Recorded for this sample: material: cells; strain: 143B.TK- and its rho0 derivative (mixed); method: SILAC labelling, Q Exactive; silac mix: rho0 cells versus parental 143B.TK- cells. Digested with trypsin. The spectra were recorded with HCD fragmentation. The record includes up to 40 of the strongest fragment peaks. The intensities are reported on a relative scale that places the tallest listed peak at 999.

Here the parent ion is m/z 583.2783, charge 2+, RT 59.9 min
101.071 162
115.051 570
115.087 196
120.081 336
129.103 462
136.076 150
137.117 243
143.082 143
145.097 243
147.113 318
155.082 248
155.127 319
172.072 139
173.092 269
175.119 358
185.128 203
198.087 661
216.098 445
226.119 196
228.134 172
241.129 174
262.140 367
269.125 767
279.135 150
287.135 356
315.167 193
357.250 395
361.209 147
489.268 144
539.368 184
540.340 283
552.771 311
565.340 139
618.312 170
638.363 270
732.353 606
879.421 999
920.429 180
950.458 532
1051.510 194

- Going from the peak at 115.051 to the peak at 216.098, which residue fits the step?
  With a residue mass of 101.048, threonine (T) matches the gap of 101.047.

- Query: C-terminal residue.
  Lysine (K)

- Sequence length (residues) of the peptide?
  Its length is 10 residues.

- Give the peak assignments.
  147.113 y1 +K, 262.140 y2 +D, 361.209 y3 +V, 489.268 y4 +Q, 618.312 y5 +E, 732.353 y6 +N, 879.421 y7 +F, 950.458 y8 +A, 1051.510 y9 +T, 115.051 b1 +[Carbamyl]-A, 216.098 b2 +T, 287.135 b3 +A, 129.103 y1-H2O, 198.087 b2-H2O, 269.125 b3-H2O, 145.097 int(TA-CO), 155.082 int(TA-H2O), 173.092 int(TA), 228.134 int(QV), 101.071 immonium Q, 120.081 immonium F

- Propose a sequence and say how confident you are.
    [Carbamyl]-ATAFNEQVDK [99%]

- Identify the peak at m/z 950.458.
  m/z 950.458: y8, the last 8 residues (AFNEQVDK), charge 1+.